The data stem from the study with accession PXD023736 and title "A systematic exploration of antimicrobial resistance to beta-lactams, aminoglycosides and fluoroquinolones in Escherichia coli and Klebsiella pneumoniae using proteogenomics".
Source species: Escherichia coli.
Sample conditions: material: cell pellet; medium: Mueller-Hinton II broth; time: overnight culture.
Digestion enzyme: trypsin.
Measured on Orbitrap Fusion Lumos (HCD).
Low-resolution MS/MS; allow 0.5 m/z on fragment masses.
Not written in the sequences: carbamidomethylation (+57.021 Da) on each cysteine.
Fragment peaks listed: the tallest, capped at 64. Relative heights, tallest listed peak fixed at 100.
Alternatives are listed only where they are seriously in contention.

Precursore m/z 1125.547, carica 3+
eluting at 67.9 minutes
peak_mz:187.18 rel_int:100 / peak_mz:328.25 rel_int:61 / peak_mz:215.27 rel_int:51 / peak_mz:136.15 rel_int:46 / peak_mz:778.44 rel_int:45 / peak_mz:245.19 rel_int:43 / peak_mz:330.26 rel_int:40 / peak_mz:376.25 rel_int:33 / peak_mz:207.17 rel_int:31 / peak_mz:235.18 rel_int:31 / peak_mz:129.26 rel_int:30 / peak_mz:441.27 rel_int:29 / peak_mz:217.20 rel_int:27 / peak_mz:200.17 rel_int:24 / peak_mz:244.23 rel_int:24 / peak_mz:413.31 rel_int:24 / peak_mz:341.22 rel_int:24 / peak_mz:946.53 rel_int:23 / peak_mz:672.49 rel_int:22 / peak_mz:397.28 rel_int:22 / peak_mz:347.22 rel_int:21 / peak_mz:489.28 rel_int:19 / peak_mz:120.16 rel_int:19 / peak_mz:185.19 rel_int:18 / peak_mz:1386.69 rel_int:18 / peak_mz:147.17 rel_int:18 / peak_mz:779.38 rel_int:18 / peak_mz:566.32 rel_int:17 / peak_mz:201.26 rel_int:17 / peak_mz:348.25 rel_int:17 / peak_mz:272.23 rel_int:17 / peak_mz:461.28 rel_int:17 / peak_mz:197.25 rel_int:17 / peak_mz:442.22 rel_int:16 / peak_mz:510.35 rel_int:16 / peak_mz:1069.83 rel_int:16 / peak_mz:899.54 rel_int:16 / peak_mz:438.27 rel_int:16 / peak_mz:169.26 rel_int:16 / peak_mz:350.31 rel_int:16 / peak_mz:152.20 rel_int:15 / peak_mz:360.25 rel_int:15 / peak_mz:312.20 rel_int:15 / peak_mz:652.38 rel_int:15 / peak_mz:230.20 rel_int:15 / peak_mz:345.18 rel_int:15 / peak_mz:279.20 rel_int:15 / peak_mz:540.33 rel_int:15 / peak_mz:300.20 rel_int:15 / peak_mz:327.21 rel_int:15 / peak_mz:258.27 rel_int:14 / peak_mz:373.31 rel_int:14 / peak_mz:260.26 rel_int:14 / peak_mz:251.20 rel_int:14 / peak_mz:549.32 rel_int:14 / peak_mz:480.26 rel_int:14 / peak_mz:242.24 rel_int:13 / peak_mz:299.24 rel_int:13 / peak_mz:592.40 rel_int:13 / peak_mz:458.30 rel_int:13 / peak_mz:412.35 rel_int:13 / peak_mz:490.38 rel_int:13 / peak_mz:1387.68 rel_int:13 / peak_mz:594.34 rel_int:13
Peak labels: 147.17 = y1; 438.27 = y3; 566.32 = y4; 341.22 = y5++; 778.44 = y6; 1386.69 = y12; 215.27 = b2; 330.26 = b3; 458.30 = b4; 549.32 = y4-NH3; 197.25 = b2-H2O; 312.20 = b3-H2O; 441.27 = b4-NH3; 187.18 = a2; 946.53 = y8 or b8; 120.16 = Imm-F; 136.15 = Imm-Y; 779.38 = y6 iso1; 1387.68 = y12 iso1
Call: TLDQPFMLYLAYNAPHLPNDNPAPDQYQK
Reliability: 90%
PTMs: none | Theoretical neutral mass: 3373.6078 Da | Matched intensity: 38% | Bond coverage: 9 of 28 | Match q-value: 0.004 | Protein match: Uncharacterized sulfatase YdeN (ydeN, P77318) | Protein's organism: Escherichia coli | Measured neutral mass: 3373.619 Da